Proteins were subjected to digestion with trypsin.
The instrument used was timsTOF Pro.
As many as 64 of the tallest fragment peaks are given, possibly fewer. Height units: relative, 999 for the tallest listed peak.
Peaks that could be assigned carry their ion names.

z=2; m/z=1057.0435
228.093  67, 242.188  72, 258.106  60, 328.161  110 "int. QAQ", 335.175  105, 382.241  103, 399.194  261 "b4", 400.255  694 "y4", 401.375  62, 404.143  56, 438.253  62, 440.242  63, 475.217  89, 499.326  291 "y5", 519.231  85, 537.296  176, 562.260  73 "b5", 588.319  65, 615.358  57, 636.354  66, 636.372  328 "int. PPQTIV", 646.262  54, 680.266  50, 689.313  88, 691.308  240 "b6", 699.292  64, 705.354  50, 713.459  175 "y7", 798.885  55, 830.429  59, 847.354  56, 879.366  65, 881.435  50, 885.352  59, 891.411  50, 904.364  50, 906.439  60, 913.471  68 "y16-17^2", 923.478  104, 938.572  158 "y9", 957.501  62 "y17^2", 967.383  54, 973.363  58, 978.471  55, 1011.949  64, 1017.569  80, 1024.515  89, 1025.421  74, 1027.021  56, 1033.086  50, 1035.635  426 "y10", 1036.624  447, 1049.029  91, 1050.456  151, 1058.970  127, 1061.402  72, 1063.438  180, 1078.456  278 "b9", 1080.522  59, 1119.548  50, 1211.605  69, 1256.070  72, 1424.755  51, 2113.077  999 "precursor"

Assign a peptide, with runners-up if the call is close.
AQAQYEC[Carbamidomethyl]NLPPQTIVPVGK (confidence 0.98)

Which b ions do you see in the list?
b4, b5, b6 and b9.

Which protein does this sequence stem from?
Mitochondrial fusion and transport protein ugo1 (ugo1, Q9UTF8), residues 348 to 366.

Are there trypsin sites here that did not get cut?
Zero.